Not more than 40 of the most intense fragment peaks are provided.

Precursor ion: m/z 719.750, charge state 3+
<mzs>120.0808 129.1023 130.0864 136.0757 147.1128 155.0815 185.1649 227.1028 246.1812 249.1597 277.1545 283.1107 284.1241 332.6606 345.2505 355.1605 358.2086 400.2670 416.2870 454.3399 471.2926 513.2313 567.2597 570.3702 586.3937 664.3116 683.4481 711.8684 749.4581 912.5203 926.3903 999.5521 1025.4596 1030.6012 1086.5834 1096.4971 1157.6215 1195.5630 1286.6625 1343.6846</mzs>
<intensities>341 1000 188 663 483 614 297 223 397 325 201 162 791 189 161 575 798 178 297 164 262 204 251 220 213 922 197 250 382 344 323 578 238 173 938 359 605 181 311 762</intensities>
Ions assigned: y1 +K 147.1128; y3 +PN 358.2086; y4 +L 471.2926; y5 +V 570.3702; y6 +I 683.4481; y9 +SM(+15.99)L 1030.6012; b4 454.3399; y1-H2O 129.1023; y1-NH3 130.0864; a2 185.1649; Y immonium 136.0757
Candidates, best first:
1. VLKLPYQEGVSM(+15.99)LIVLPNK (confidence 0.90)
Mods: oxidation on M12 | Monoisotopic mass: 2156.2279 Da | Explained intensity: 28% | Source protein: Serpin peptidase inhibitor, clade A (alpha-1 antiproteinase, antitrypsin), member 10b (serpina10b, A0A8C4EM21) | Location: 272-290 | Protein's organism: Dicentrarchus labrax

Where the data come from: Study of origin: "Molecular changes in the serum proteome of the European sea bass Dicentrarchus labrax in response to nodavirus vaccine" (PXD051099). Sample source (organism): Dicentrarchus labrax. The sample: material: blood serum. The proteins underwent trypsin digestion. Instrument = Orbitrap Exploris 480.